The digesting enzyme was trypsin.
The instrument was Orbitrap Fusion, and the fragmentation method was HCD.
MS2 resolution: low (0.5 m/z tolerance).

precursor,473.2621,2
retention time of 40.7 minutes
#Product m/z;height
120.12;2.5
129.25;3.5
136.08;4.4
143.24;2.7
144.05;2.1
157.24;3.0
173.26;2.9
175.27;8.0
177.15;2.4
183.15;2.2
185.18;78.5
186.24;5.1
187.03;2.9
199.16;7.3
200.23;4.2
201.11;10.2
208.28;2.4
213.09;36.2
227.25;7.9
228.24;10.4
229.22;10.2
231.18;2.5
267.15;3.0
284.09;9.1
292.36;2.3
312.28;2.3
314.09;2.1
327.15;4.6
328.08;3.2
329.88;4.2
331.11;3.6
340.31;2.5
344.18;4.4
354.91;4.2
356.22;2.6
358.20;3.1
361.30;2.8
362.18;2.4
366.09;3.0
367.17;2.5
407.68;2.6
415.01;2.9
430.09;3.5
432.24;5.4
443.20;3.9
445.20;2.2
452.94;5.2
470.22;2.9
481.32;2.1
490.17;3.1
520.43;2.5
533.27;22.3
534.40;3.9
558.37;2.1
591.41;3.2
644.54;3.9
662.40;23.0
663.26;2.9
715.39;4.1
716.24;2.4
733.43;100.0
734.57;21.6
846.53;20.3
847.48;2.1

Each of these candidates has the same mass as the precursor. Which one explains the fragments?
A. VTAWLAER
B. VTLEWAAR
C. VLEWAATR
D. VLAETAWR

It's D: VLAETAWR. A count of matched b and y ions gives 3 for A, 5 for B, 5 for C and 11 for D.

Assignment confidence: near certain
Peak identities: y1 175.27, a2 185.18, b2 213.09, b3 284.09, y2-NH3 344.18, y2 361.30, y3 432.24, y4 533.27, y4 iso1 534.40, y5 662.40, y5 iso1 663.26, y6-H2O 715.39, y6-H2O iso1 716.24, y6 733.43, y6 iso1 734.57, y7 846.53, y7 iso1 847.48